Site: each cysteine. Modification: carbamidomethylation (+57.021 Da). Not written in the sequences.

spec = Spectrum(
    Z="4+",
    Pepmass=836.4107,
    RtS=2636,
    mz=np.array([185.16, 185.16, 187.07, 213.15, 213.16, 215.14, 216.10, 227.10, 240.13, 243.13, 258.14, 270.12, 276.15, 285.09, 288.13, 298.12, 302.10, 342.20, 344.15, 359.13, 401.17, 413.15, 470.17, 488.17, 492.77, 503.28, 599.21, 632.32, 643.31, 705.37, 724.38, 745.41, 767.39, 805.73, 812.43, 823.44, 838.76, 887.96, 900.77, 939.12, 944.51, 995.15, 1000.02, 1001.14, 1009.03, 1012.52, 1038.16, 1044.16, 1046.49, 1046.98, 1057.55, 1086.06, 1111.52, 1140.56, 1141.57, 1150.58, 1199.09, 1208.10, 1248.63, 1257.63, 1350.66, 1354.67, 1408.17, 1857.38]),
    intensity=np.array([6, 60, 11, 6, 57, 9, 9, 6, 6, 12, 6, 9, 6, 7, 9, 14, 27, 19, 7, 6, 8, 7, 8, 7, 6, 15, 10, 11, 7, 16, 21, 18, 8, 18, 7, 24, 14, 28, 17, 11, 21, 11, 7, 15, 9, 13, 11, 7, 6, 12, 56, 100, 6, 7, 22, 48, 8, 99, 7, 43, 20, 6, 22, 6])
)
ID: VLEWDGEVDEGPELEGSRTLEEKIEGGLEK, firm, 99%
Bonds covered: 17 of 29; Neutral mass: 3341.614 Da
Peak identities: 276.15 [y2]; 503.28 [y5]; 632.32 [y6]; 745.41 [y7]; 823.44 [y15(2+)]; 887.96 [y16(2+)]; 944.51 [y17(2+)]; 1009.03 [y18(2+)]; 1057.55 [y19(2+)]; 705.37 [y19(3+)]; 1086.06 [y20(2+)]; 724.38 [y20(3+)]; 1150.58 [y21(2+)]; 767.39 [y21(3+)]; 1208.10 [y22(2+)]; 805.73 [y22(3+)]; 1257.63 [y23(2+)]; 838.76 [y23(3+)]; 1350.66 [y25(2+)]; 900.77 [y25(3+)]; 1408.17 [y26(2+)]; 939.12 [y26(3+)]; 1001.14 [y27(3+)]; 1044.16 [y28(3+)]; 213.16 [b2]; 342.20 [b3]; 643.31 [b5]; 258.14 [y2-H2O]; 492.77 [y9-H2O(2+)]; 1000.02 [y18-H2O(2+)]; 1141.57 [y21-H2O(2+)]; 1199.09 [y22-H2O(2+)]; 1248.63 [y23-H2O(2+)]; 185.16 [a2]; 187.07 [GE internal]; 215.14 [TL internal]; 227.10 [PE internal]; 243.13 [LE internal]; 302.10 [DGE internal]; 344.15 [EVD internal]; 359.13 [WDG internal]; 401.17 [DGEV internal]; 488.17 [EWDG internal]

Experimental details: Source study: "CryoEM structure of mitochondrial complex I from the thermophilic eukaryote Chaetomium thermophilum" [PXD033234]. Organism(s): Thermochaetoides thermophila. Protease used: trypsin. Fragment spectra were generated by HCD and measured on Orbitrap Fusion Lumos.